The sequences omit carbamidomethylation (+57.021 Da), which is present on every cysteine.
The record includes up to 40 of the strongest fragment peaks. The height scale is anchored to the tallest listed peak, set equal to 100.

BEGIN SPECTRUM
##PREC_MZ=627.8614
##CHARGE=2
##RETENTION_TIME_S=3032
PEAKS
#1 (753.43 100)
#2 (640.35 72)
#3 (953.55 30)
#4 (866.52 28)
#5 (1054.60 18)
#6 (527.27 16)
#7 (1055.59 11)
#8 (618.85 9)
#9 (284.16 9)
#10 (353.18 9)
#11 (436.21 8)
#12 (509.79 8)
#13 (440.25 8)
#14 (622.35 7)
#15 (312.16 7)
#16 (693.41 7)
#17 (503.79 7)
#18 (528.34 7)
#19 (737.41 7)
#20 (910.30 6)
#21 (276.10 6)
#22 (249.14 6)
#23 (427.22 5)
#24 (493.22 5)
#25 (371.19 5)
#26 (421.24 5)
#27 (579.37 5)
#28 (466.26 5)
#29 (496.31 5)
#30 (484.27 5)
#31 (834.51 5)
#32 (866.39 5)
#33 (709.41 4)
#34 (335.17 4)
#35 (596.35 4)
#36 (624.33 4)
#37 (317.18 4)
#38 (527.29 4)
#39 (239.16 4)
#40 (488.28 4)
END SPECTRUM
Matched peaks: [(527.27, "y(4)"), (640.35, "y(5)"), (753.43, "y(6)"), (866.52, "y(7)"), (953.55, "y(8)"), (1054.60, "y(9)"), (622.35, "y(5)-H2O"), (284.16, "b(3)-H2O"), (371.19, "b(4)-H2O"), (484.27, "b(5)-H2O"), (618.85, "p-H2O²⁺")]
Candidate: SLTSLLLTNHR
ID confidence: very strong
Modified residues: none; Molecular formula: C54H95N17O17; Backbone bonds with an ion: 6 of 10; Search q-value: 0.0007; Residues whose order the peaks leave open: S1-L2, T8-R11

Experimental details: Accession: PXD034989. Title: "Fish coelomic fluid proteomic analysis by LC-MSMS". Protease: trypsin. Spectra from timsTOF Pro.